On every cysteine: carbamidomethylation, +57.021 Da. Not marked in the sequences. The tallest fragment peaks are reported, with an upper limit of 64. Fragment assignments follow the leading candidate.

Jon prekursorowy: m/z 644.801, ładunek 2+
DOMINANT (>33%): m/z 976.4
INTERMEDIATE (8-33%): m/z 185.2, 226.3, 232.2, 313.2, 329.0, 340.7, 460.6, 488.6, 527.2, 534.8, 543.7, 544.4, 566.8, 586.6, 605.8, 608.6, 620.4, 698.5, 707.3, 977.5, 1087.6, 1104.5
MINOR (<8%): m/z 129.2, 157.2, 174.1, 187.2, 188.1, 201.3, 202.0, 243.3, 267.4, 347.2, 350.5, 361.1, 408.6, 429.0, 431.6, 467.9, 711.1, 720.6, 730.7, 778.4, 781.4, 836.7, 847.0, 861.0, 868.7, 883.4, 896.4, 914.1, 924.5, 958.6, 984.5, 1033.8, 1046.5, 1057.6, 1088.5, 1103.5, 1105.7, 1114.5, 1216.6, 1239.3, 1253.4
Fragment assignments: b2 (185.2) | y2 (232.2) | b3 (313.2) | y3 (347.2) | y9^2+ (488.6) | y5 (620.4) | y6 (707.3) | y7 (778.4) | b9-H2O (924.5) | y9-H2O (958.6) | y9 (976.4) | y9 isotope (977.5) | b10 (1057.6) | y10-NH3 (1087.6) | y10-NH3 isotope (1088.5) | y10 (1104.5) | y10 isotope (1105.7) | b11 (1114.5)
Call: SPQPTASCLN[+0.9840]GR (99%)
PTMs: deamidation on N10
Formula: C51H85N17O20S
Share of listed intensity explained: 45%
Backbone bonds with an ion: 8 of 11
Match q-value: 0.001
Protein: Endosome/lysosome-associated apoptosis and autophagy regulator family member 2 isoform X1 (elapor2b, A0A8M2BBU3)
Residues: 788-799
Measured neutral mass: 1287.587 Da
Order taken from the database: S1-P2, P4-T5, C8-L9

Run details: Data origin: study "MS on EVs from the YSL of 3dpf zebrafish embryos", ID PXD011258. Organism(s): Danio rerio. Conditions of this sample: material: extracellular vesicles. Digestion enzyme: trypsin. Spectra were acquired by HCD fragmentation; the instrument was LTQ Orbitrap. The fragment scans are low resolution (about ±0.5 m/z).